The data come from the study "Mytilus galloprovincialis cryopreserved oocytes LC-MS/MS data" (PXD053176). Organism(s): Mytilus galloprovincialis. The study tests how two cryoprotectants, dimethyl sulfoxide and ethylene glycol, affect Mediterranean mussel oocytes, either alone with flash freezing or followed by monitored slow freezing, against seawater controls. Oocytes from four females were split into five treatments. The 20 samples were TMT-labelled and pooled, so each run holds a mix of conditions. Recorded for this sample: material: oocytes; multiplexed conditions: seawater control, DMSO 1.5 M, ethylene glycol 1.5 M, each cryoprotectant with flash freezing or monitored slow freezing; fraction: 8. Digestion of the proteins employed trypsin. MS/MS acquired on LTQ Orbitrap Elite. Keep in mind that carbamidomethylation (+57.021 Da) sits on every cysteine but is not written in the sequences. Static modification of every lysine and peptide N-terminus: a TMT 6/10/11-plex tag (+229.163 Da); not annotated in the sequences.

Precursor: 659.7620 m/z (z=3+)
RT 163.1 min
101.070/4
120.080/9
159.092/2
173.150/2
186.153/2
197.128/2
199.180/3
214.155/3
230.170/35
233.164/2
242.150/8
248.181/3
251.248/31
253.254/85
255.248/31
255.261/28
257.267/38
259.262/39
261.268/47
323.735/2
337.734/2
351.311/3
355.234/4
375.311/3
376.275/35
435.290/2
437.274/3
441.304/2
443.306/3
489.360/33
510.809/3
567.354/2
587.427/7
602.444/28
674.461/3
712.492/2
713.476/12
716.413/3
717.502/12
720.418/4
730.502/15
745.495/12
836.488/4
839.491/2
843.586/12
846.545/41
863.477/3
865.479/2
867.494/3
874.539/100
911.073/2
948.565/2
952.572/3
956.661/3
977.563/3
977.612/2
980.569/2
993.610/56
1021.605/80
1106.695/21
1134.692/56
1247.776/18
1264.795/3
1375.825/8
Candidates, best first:
#1 KSAEFLLQLLK: near certain
Formula: C85[13C]12H164N17[15N]3O22 | Monoisotopic mass: 1976.2643 Da | Intensity explained: 62% | Source protein: Large ribosomal subunit protein uL22 (MGAL_10B051120, A0A8B6EA63) | Observed mass: 1976.264 Da
Identified fragments: 376.275 (y1 +K), 489.360 (y2 +L), 602.444 (y3 +L), 730.502 (y4 +Q), 843.586 (y5 +L), 956.661 (y6 +L), 587.427 (b1 +K), 674.461 (b2 +S), 337.734 (b2(2+)), 745.495 (b3 +A), 874.539 (b4 +E), 1021.605 (b5 +F), 1134.692 (b6 +L), 1247.776 (b7 +L), 1375.825 (b8 +Q), 712.492 (y4-18), 713.476 (y4-17), 717.502 (a3), 846.545 (a4), 993.610 (a5), 1106.695 (a6), 214.155 (internal LQ-28), 242.150 (internal LQ), 355.234 (internal LLQ), 101.070 (immonium Q), 120.080 (immonium F), 230.170 (cleaved tag)